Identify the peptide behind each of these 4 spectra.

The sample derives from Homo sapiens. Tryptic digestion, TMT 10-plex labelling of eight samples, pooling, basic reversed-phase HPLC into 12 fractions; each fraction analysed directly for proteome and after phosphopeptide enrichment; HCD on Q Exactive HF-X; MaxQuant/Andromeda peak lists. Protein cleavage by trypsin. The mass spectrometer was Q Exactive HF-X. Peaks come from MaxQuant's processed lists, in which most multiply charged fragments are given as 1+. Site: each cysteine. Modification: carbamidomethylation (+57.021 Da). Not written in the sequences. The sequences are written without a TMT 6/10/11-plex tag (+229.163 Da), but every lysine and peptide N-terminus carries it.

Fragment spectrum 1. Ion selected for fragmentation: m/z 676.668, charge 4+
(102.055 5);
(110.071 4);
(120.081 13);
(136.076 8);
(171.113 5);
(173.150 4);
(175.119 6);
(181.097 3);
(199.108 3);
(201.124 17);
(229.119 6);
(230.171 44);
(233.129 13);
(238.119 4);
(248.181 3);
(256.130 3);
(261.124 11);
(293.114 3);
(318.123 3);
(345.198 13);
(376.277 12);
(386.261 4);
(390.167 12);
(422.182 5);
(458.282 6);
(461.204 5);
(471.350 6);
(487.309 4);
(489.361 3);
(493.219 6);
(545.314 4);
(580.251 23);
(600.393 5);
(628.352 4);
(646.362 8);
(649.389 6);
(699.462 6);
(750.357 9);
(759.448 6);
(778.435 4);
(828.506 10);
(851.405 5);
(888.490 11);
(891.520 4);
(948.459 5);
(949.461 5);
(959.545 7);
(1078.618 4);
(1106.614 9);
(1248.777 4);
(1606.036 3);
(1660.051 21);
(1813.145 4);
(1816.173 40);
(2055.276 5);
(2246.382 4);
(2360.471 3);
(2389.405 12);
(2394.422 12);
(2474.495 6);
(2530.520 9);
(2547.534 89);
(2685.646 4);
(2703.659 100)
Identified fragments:
2703.659	precursor
230.171	tag ion
1816.173	y(9)
345.198	b(1)
376.277	y(1)
888.490	b(6)
646.362	b(4)
471.350	y(2)-H2O
458.282	b(2)
649.389	y(3)
759.448	b(5)
600.393	int. KLE
2055.276	b(12)
102.055	E immonium
2246.382	y(13)
545.314	b(3)
1248.777	y(6)
628.352	b(4)-H2O
778.435	y(4)
891.520	y(5)
1813.145	b(10)
1606.036	y(7)
489.361	y(2)
Top candidate: DISTLEPLKKLECLK
Probability correct: 99%

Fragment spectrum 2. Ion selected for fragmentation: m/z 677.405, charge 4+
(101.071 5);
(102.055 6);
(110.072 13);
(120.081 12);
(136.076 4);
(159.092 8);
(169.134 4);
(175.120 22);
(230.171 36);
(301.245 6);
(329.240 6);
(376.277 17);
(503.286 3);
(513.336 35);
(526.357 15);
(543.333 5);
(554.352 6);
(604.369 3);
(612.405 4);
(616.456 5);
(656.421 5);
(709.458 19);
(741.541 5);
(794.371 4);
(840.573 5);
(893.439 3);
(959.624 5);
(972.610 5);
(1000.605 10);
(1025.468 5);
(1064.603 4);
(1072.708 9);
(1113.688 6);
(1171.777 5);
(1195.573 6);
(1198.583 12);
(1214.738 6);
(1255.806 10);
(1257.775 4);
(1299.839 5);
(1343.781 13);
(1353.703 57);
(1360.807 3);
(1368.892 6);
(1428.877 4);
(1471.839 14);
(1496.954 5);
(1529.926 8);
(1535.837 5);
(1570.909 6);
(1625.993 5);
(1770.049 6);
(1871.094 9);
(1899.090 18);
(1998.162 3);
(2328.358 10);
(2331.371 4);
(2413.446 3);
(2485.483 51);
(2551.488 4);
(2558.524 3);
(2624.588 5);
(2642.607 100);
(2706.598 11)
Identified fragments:
230.171	tag ion
175.120	y(1)
1471.839	b(9)-CH4SO
1343.781	b(8)-CH4SO
2706.598	precursor
1000.605	b(5)-CH4SO
1072.708	y(7)
1529.926	y(11)
1113.688	b(6)-CH4SO
102.055	E immonium
1214.738	b(7)-CH4SO
1570.909	b(10)-CH4SO
1625.993	y(12)-NH3
1535.837	b(9)
1299.839	y(9)
959.624	y(6)
840.573	b(4)-CH4SO
1171.777	y(8)
101.071	Q immonium
1428.877	y(10)
1064.603	b(5)
Top candidate: M(+15.99)KVACITEQVLTLVNKR
Probability correct: 90%
Likely also present: AIELLEKLQESGEVPVHK/4 at m/z 677.41, with y(1) 376.277, y(2) 513.336, b(3) 543.333, y(3) 612.405, b(4) 656.421, y(4) 709.458, b(7) 1255.806, b(8) 1368.892, b(9) 1496.954, b(12) 1770.049, b(13) 1899.090, b(14) 1998.162

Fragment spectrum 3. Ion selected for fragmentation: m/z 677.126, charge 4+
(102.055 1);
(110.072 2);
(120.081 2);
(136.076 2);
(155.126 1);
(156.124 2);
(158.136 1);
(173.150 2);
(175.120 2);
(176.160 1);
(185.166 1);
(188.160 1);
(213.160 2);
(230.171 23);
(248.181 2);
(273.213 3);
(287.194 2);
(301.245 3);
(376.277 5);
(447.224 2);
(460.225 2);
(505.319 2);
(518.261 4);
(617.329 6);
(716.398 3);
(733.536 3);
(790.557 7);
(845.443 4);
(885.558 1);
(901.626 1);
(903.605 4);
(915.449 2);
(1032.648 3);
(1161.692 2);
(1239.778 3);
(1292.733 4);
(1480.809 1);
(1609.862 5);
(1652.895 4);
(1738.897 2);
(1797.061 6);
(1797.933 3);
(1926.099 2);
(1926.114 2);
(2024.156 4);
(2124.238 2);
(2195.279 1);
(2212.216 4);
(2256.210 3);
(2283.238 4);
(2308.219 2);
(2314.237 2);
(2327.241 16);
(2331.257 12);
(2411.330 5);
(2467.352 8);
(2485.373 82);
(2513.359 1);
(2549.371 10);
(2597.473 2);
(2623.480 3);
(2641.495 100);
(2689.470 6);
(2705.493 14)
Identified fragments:
230.171	tag ion
2705.493	precursor
617.329	b(4)
1797.061	y(9)-CH4SO
376.277	y(1)
1609.862	b(10)
845.443	b(6)
1292.733	y(7)-CH4SO
903.605	y(4)-CH4SO
518.261	b(3)
716.398	b(5)
733.536	y(2)
1032.648	y(5)-CH4SO
1738.897	b(11)
447.224	b(2)
120.081	F immonium
287.194	b(1)
2124.238	y(12)-CH4SO
1926.099	y(10)-CH4SO
1161.692	y(6)-CH4SO
2195.279	y(13)-CH4SO
1480.809	b(9)
102.055	E immonium
Top candidate: GCAVVEFKMEESM(+15.99)KK
Probability correct: 90%

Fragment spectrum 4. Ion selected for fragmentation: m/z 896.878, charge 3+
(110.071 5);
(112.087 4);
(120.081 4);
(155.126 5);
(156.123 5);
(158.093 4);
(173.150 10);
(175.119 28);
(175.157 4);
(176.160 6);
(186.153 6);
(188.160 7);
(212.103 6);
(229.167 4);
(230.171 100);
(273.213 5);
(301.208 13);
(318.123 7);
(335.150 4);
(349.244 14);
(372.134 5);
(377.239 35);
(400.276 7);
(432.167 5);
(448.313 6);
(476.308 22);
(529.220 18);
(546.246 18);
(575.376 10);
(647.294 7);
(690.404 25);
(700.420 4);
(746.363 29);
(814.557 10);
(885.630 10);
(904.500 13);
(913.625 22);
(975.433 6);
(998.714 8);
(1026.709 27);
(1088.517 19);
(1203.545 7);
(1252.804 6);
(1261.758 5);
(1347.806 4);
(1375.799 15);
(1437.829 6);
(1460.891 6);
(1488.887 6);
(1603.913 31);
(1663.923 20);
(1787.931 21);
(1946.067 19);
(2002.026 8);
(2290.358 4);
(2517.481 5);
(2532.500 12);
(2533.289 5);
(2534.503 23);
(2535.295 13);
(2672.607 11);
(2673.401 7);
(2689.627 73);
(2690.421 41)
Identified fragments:
230.171	tag ion
175.119	y(1)
1026.709	b(6)
913.625	b(5)
301.208	b(1)
885.630	a(5)
814.557	b(4)
998.714	a(6)
400.276	b(2)
448.313	b(5)-H2O++
1252.804	b(8)
273.213	a(1)
158.093	y(1)-NH3
120.081	F immonium
112.087	R-NH3 immonium
Top candidate: AVGKVIPELNGKLTGMAFR
Probability correct: 90%